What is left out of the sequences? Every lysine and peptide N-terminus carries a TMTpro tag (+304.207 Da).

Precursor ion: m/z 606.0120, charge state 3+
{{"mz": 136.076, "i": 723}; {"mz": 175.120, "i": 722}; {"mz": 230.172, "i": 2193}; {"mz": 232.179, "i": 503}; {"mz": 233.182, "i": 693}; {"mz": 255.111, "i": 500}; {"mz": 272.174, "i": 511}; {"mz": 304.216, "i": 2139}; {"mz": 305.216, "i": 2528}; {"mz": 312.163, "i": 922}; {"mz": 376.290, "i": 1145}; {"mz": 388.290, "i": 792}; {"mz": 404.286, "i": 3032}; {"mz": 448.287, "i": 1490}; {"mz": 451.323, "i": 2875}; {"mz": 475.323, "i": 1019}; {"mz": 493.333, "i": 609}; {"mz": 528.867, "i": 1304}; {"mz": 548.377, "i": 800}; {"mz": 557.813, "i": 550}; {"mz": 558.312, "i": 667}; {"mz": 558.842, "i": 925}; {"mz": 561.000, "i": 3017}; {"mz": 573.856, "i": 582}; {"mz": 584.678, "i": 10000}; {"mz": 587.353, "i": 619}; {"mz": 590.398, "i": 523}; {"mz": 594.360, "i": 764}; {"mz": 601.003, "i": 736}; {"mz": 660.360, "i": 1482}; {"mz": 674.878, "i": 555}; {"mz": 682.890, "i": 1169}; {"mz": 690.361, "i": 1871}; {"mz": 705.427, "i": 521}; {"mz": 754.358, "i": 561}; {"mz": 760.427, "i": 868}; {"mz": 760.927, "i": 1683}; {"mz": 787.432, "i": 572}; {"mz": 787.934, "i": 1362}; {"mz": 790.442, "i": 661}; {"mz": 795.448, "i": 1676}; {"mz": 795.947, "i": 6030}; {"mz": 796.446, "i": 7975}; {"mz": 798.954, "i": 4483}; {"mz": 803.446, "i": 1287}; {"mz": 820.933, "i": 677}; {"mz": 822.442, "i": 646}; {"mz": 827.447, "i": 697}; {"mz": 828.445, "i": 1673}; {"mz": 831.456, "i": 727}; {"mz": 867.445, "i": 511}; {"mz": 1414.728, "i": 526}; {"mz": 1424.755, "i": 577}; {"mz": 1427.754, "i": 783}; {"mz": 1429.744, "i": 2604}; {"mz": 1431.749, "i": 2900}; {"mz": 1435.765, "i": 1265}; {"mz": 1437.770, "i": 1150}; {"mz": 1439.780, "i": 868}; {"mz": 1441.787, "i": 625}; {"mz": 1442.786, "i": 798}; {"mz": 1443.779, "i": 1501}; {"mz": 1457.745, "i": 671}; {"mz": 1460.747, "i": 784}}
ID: M[+15.9949]NGMLLNDRK
Match probability: 90%
Mods: oxidation on M1
Chemical formula: C64[13C]14H136N18[15N]4O22S2
Error: +8.2 ppm
Intensity explained: 25%
Fragment assignments: 451.323 [y1]; 304.216 [y2 2+]; 682.890 [y9 2+]; 754.358 [b4]; 867.445 [b5]; 590.398 [y2-NH3]; 705.427 [y3-NH3]; 690.361 [b4-CH4SO]; 803.446 [b5-CH4SO]; 584.678 [p-CH4SO 3+]; 305.216 [cleaved tag]

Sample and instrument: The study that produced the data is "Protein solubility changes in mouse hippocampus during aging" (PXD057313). Taxon: Mus musculus. The sample: run type: fraction series; material: hippocampus; fraction: 15. The peptides come from proteins digested with trypsin. Recorded with HCD fragmentation (instrument: Orbitrap Exploris 480).